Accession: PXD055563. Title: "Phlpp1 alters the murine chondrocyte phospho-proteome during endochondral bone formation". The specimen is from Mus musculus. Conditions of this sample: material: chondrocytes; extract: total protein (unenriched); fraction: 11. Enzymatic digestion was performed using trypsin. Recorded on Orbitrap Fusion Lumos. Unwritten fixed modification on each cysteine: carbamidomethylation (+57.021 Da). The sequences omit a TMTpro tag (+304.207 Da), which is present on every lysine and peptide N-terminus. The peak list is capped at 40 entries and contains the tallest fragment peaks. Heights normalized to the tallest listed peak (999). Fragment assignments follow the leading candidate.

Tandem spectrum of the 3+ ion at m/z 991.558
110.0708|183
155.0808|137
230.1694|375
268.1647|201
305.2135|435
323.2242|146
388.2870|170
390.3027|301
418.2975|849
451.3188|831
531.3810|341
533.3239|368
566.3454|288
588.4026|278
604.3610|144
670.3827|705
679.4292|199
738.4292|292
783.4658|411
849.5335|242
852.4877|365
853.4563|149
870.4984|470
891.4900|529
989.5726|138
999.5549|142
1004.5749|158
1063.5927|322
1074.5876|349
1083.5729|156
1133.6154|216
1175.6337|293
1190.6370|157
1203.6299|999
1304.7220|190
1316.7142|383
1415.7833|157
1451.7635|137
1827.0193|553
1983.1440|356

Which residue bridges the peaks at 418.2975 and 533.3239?
The observed gap, 115.0264, agrees with the residue mass of aspartate (D), 115.0269.

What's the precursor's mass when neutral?
M = (m/z − 1.00728) × 3 = 2971.652 Da.

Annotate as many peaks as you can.
y1 +K = 451.3188; y4 +GTE = 738.4292; y5 +D = 853.4563; y7 +PL = 1063.5927; b1 +I = 418.2975; b2 +D = 533.3239; b3 +H = 670.3827; b4 +L = 783.4658; b5 +S = 870.4984; b7 +FG = 1074.5876; b8 +E = 1203.6299; b9 +L = 1316.7142; b10 +V = 1415.7833; b5-H2O = 852.4877; b6-H2O = 999.5549; a1 = 390.3027; a8 = 1175.6337; internal PG = 155.0808; internal PGI = 268.1647; immonium H = 110.0708; cleaved tag = 305.2135

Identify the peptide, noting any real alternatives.
IDHLSFGELVPGIINPLDGTEK, 99%

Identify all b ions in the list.
b1, b2, b3, b4, b5, b7, b8, b9 and b10.

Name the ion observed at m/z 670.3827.
Ion b3 is the peak at m/z 670.3827: the first 3 residues (IDH), charge 1+.

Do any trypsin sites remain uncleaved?
No site was missed.